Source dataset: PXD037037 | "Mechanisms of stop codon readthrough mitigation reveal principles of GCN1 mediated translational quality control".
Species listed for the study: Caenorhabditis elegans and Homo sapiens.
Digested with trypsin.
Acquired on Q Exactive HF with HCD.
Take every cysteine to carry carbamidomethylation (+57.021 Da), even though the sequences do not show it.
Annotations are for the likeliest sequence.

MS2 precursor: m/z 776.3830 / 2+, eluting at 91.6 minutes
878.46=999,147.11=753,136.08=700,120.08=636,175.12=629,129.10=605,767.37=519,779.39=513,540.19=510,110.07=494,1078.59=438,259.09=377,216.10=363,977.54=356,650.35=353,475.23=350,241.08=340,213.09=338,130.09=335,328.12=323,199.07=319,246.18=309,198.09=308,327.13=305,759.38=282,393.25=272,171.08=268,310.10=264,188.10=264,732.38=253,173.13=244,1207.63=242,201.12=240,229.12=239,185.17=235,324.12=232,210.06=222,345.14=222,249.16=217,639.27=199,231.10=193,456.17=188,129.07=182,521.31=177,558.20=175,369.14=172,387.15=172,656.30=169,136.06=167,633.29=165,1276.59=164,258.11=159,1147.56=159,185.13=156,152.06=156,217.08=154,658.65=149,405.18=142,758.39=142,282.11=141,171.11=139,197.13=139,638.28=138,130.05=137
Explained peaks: 147.11 y1 +K, 246.18 y2 +V, 393.25 y3 +F, 521.31 y4 +Q, 650.35 y5 +E, 779.39 y6 +E, 878.46 y7 +V, 977.54 y8 +V, 1078.59 y9 +T, 1207.63 y10 +E, 216.10 b2 +QS, 345.14 b3 +E, 129.10 y1-H2O, 130.09 y1-NH3, 198.09 b2-H2O, 199.07 b2-NH3, 327.13 b3-H2O, 328.12 b3-NH3, 456.17 b4-H2O, 558.20 b5-NH3, 656.30 b6-H2O, 188.10 a2, 767.37 parent-H2O^2, 173.13 internal TV-CO, 201.12 internal TV, 213.09 internal ET-H2O, 217.08 internal SE, 229.12 internal VE, 231.10 internal ET, 241.08 internal EE-H2O, 258.11 internal EQ, 259.09 internal EE, 369.14 internal EEQ-H2O, 387.15 internal EEQ, 405.18 internal EQF, 120.08 imm. F
First choice: QSEETVVEEQFVK
Assignment confidence: very strong
Other candidates: none found
Elemental formula: C67H106N16O26
Calculated mass: 1550.7464 Da
Backbone bonds with an ion: 11 of 12
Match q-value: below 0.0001
Protein: KH domain-containing protein akap-1 (akap-1, Q09285)
Neutral mass: 1550.751 Da
Order not fixed by the main ion series: Q1-S2